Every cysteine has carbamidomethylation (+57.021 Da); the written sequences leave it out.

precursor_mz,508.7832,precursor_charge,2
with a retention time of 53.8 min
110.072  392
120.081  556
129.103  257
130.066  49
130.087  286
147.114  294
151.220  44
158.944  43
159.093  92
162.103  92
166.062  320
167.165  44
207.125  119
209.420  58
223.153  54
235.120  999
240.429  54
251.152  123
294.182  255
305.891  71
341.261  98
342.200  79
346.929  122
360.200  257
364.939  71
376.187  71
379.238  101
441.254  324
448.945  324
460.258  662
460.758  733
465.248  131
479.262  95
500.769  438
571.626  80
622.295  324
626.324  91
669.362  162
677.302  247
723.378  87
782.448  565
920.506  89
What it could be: {"PHLLDFFK": "99%"}
Mods: none
Molecular formula: C51H73N11O11
Precursor error: +2.7 ppm
Explained intensity: 64%
Bonds covered: 6 of 7
Measured neutral mass: 1015.552 Da
Identified fragments: [(110.072, "imm(H)"), (120.081, "imm(F)"), (129.103, "y(1)-H2O"), (130.087, "y(1)-NH3"), (147.114, "y(1)"), (207.125, "a(2)"), (235.120, "b(2)"), (251.152, "HL internal"), (294.182, "y(2)"), (376.187, "LDF internal"), (441.254, "y(3)"), (460.258, "y(7)++"), (460.758, "y(7)++ M+1"), (479.262, "HLLD internal"), (669.362, "y(5)"), (723.378, "b(6)"), (782.448, "y(6)")]

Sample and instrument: The origin of the sample is Homo sapiens. Tandem mass spectra were obtained by HCD.